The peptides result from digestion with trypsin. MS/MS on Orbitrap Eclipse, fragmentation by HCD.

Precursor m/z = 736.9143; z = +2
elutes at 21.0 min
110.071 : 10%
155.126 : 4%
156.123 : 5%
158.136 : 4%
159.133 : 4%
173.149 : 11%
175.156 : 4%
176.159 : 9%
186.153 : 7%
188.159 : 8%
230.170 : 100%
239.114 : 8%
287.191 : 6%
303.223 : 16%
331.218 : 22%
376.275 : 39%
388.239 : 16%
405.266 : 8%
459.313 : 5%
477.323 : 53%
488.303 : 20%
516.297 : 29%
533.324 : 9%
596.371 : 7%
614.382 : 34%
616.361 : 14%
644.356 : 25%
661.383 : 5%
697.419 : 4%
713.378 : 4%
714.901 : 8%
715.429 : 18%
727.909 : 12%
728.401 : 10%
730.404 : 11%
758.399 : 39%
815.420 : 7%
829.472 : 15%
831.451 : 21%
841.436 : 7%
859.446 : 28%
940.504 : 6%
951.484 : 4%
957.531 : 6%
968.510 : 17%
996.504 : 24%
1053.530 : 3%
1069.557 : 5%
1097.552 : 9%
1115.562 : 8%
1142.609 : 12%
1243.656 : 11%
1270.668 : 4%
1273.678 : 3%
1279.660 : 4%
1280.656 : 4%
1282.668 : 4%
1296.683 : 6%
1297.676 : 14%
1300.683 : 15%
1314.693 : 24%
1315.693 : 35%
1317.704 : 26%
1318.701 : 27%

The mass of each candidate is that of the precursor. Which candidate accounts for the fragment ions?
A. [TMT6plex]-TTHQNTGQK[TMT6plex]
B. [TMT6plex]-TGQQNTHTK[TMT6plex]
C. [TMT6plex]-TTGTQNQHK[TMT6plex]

[TMT6plex]-TGQQNTHTK[TMT6plex] (B). Counting the matched b and y ions gives 4 for A, 15 for B and 4 for C.

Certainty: very high
Annotated peaks: [(376.275, "y1+"), (477.323, "y2+"), (614.382, "y3+"), (715.429, "y4+"), (829.472, "y5+"), (957.531, "y6+"), (1142.609, "y8+"), (331.218, "b1+"), (388.239, "b2+"), (516.297, "b3+"), (644.356, "b4+"), (758.399, "b5+"), (859.446, "b6+"), (996.504, "b7+"), (1097.552, "b8+"), (459.313, "y2-H2O+"), (596.371, "y3-H2O+"), (697.419, "y4-H2O+"), (940.504, "y6-NH3+"), (841.436, "b6-H2O+"), (303.223, "a1+"), (488.303, "a3+"), (616.361, "a4+"), (730.404, "a5+"), (831.451, "a6+"), (968.510, "a7+"), (1069.557, "a8+"), (727.909, "p-H2O++"), (728.401, "p-NH3++"), (239.114, "int TH"), (110.071, "H immonium"), (230.170, "tag ion")]